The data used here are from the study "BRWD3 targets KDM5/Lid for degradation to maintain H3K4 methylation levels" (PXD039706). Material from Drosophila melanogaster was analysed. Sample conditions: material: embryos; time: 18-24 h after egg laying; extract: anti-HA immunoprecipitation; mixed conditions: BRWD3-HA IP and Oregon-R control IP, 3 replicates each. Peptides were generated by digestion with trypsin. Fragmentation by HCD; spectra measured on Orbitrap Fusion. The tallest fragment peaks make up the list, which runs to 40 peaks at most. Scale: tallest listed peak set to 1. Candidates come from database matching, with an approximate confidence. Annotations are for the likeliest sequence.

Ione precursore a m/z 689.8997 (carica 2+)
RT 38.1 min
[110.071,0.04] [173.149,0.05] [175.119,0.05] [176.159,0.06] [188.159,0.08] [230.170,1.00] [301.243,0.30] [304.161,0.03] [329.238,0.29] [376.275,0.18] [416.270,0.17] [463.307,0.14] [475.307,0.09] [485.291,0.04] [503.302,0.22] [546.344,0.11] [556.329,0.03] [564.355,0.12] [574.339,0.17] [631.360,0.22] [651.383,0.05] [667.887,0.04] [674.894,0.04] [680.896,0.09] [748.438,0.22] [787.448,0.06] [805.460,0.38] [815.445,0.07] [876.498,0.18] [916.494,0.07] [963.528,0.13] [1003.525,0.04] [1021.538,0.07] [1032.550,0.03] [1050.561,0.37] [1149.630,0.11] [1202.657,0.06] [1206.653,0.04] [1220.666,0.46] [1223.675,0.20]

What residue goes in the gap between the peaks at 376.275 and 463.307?
Observed difference: 87.032. Matching residue: serine (S). Residue mass: 87.032.

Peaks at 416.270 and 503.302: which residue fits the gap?
With a residue mass of 87.032, serine (S) matches the gap of 87.032.

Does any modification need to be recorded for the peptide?
Yes, this peptide carries a TMT 6/10/11-plex tag on the N-terminus and a TMT 6/10/11-plex tag on K10.

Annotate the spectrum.
  376.275 y1
  463.307 y2
  564.355 y3
  651.383 y4
  748.438 y5
  805.460 y6
  876.498 y7
  963.528 y8
  1050.561 y9
  329.238 b1
  416.270 b2
  503.302 b3
  574.339 b4
  631.360 b5
  815.445 b7
  916.494 b8
  1003.525 b9
  546.344 y3-18
  787.448 y6-18
  1032.550 y9-18
  485.291 b3-18
  556.329 b4-18
  301.243 a1
  475.307 a3
  680.896 precursor-18^2
  230.170 tag ion

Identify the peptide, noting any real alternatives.
[TMT6plex]-VSSAGPSTSK[TMT6plex]
Match probability: 99%

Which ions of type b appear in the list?
b1, b2, b3, b4, b5, b7, b8 and b9.

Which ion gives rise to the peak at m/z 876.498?
At m/z 876.498 the ion is y7, which denotes the last 7 residues (AGPSTSK), charge 1+.

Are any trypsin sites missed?
No.

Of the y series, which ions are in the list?
y1, y2, y3, y4, y5, y6, y7, y8 and y9.